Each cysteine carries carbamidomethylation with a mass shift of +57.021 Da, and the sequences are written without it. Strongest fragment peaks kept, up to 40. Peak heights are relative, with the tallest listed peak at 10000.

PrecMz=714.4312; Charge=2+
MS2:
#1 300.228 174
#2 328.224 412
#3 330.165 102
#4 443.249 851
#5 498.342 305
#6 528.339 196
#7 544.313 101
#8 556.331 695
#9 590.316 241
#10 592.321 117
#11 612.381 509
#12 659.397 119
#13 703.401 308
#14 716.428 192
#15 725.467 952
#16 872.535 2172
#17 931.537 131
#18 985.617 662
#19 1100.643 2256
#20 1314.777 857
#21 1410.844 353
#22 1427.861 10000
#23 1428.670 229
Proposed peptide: IK[hydroxyisobutyryl]DIFINPLIR [fairly high, 90%]
Formula: C68H114N16O17
Monoisotopic mass: 1426.8548 Da
Precursor error: -4.9 ppm
Intensity explained: 94%
Bonds covered: 7 of 10
Protein: Solute carrier family 22 member 22 (Slc22a22, Q8R0S9)
Protein's organism: Mus musculus
Neutral mass: 1426.848 Da
Residues the ladder does not order: P8-R11
Annotated peaks: {"498.342": "y(4)", "612.381": "y(5)", "725.467": "y(6)", "872.535": "y(7)", "985.617": "y(8)", "1100.643": "y(9)", "1314.777": "y(10)", "328.224": "b(2)", "443.249": "b(3)", "556.331": "b(4)", "703.401": "b(5)", "300.228": "a(2)", "528.339": "a(4)", "1427.861": "precursor", "330.165": "int K[hydroxyisobutyryl]D", "590.316": "int K[hydroxyisobutyryl]DIF"}

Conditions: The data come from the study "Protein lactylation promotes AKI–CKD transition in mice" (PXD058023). The analysed material came from Mus musculus. The sample: material: kidney. The protein sample was treated with trypsin for digestion. Spectra from timsTOF Pro. The peak lists were processed by MaxQuant, which moves fragments of known charge to their 1+ m/z.